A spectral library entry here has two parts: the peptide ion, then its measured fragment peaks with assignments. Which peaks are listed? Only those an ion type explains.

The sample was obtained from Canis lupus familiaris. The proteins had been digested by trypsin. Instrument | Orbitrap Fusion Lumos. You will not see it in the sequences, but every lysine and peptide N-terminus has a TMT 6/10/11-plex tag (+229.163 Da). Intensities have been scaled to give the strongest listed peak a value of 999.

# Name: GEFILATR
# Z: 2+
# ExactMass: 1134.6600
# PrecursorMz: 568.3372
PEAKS
120.081 / 81 imm(F)
158.092 / 138 y1-17
175.118 / 519 y1
230.170 / 487 cleaved tag
259.140 / 206 y2-17
276.163 / 74 y2
347.204 / 118 y3
388.239 / 165 a2
416.234 / 276 b2
535.308 / 90 a3
559.330 / 130 prec-18^2+
563.303 / 671 b3
648.392 / 269 a4
676.388 / 999 b4
720.441 / 261 y6
789.472 / 647 b5
860.509 / 353 b6
Confidence in the match: near certain, 99%

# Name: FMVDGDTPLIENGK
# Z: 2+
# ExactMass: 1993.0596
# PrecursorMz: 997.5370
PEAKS
230.170 / 999 cleaved tag
349.244 / 163 a1
376.276 / 171 y1
377.239 / 342 b1
433.298 / 165 y2
508.278 / 395 b2
547.340 / 315 y3
676.383 / 280 y4
722.377 / 480 b4
894.425 / 605 b6
995.468 / 308 b7
999.609 / 272 y7
1100.648 / 313 y8
1272.696 / 235 y10
Confidence in the match: near certain, 99%

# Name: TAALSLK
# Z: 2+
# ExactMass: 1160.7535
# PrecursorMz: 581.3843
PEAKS
230.171 / 999 cleaved tag
303.224 / 67 a1
331.219 / 226 b1
374.261 / 71 a2
376.277 / 463 y1
402.256 / 209 b2
445.298 / 40 a3
473.294 / 382 b3
489.362 / 140 y2
559.374 / 96 y3-17
572.383 / 100 prec-18^2+
576.395 / 300 y3
586.381 / 233 b4
655.401 / 58 b5-18
673.413 / 223 b5
689.482 / 168 y4
760.518 / 140 y5
768.480 / 60 b6-18
786.492 / 87 b6
831.557 / 198 y6
Confidence in the match: near certain, 99%